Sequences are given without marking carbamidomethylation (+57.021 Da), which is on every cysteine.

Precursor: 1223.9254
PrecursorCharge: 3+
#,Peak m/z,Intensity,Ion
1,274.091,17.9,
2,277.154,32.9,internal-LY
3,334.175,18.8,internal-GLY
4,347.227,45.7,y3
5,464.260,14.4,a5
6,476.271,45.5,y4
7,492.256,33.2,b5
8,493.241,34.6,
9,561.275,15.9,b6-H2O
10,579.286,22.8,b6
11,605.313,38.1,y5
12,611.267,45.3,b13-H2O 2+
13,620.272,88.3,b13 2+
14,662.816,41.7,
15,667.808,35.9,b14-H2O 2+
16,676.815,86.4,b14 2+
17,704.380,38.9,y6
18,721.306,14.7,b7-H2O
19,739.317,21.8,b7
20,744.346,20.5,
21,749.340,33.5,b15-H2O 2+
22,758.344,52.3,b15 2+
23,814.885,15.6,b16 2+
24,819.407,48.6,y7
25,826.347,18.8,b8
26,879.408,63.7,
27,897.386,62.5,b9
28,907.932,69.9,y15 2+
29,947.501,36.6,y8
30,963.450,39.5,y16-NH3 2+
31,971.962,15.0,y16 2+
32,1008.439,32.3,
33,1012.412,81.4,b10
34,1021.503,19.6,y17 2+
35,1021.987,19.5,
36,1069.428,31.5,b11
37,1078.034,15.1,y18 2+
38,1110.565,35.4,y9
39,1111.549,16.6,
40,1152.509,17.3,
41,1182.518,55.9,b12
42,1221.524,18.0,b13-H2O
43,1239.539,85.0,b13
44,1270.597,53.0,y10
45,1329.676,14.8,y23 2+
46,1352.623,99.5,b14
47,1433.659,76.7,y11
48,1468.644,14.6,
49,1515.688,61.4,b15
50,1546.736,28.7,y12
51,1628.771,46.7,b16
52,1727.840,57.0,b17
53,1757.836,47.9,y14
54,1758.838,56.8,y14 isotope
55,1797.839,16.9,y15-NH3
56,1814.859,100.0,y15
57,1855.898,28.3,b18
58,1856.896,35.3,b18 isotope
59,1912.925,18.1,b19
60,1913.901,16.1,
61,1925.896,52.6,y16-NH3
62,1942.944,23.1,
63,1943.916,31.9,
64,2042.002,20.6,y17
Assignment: SLGPHSCSAN[Deamidated]GLGLYLVQGPNLYCYKDVEELSK
How sure: very strong, 99%
Mods: deamidation on N10
Molecular formula: C161H249N41O53S2
Calculated monoisotopic mass: 3668.7491 Da
Precursor neutral mass: 3668.754 Da
Stretches of unproven order: S1-H5, P20-N21, L31-K33

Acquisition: The digestion used trypsin.